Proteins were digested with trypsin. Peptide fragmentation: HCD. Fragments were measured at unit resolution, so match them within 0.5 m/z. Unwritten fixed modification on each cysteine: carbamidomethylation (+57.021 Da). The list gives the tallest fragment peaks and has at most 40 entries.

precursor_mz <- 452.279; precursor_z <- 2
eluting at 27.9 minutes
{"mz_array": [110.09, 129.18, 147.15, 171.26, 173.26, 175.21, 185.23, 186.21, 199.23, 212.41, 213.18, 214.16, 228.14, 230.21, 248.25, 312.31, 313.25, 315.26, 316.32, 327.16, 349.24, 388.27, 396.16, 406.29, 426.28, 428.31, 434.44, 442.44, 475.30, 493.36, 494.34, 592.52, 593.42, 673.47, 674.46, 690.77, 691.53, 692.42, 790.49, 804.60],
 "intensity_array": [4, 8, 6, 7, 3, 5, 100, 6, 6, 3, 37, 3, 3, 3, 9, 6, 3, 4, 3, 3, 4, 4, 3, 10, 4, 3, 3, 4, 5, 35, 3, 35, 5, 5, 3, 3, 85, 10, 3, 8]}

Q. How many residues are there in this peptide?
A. It has 9 residues.

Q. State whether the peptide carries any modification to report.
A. No modification to report.

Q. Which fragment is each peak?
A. a2 = 185.23, y7 = 691.53, b2 = 213.18, y6 = 592.52, y5 = 493.36, y7+i = 692.42, y4 = 406.29, y2 = 248.25, y8 = 804.60, y1-H2O = 129.18, y1 = 147.15, b3 = 312.31, y5-H2O = 475.30, y7-H2O = 673.47, y6+i = 593.42, y3 = 349.24, y4-H2O = 388.27, y2-H2O = 230.21, y5+i = 494.34

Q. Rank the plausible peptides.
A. VIVVSGTTK
ID confidence: 99%

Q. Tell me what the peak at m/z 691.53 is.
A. m/z 691.53 corresponds to y7, i.e. the last 7 residues (VVSGTTK), charge 1+.